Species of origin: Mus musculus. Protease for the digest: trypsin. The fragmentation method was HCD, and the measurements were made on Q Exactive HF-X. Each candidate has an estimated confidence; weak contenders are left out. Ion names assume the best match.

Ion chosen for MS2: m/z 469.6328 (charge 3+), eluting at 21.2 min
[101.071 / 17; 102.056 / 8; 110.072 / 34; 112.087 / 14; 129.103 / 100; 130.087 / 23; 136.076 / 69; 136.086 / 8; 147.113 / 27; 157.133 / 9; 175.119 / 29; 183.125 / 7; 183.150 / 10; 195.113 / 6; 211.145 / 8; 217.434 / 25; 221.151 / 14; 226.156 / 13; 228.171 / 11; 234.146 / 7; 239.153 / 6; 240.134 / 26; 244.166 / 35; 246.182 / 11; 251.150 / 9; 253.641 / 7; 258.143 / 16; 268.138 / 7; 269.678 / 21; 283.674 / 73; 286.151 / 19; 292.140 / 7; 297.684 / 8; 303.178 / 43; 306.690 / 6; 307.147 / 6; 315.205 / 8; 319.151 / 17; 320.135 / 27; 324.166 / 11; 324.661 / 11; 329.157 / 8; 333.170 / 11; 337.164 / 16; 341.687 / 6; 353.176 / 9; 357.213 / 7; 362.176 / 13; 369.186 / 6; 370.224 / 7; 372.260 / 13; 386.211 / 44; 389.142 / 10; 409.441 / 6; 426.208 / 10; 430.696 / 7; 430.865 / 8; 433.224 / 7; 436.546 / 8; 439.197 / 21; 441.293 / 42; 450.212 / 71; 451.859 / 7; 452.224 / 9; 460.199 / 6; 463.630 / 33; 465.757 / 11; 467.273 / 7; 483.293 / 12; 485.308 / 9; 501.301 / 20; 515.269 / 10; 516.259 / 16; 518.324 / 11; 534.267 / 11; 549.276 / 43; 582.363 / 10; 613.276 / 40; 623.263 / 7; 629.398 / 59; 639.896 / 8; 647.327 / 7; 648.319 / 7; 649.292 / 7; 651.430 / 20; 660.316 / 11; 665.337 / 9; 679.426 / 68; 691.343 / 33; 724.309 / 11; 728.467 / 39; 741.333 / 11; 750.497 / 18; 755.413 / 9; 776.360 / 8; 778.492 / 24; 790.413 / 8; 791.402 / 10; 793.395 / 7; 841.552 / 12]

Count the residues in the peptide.
Residues: 13.

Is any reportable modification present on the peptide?
No, nothing to report.

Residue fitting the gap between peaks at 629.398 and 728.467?
The spacing comes out at 99.069. That corresponds to valine (V), residue mass 99.068.

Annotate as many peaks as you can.
m/z 129.103: y1-H2O
m/z 283.674: b6^2
m/z 679.426: b7
m/z 629.398: y5
m/z 728.467: y6
m/z 244.166: y2
m/z 463.630: p-H2O^3
m/z 147.113: y1
m/z 778.492: b8
m/z 130.087: y1-NH3
m/z 651.430: a7
m/z 501.301: y4
m/z 750.497: a8
m/z 112.087: immonium R-NH3
m/z 372.260: y3
m/z 226.156: y2-H2O
m/z 483.293: y4-H2O
m/z 841.552: y7
m/z 518.324: b10^2
m/z 582.363: b11^2
m/z 485.308: int VKEK
m/z 315.205: y5^2
m/z 102.056: immonium E
m/z 370.224: b4
m/z 357.213: int VKE
m/z 239.153: b2-NH3
m/z 306.690: y5-NH3^2

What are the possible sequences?
VRGGVPLVKEKPK (confidence 98%)

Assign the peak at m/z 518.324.
The m/z 518.324 peak is b10^2, meaning the first 10 residues (VRGGVPLVKE), charge 2+.

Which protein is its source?
Eukaryotic translation initiation factor 3 subunit C (Eif3c, Q8R1B4), residues 302 to 314.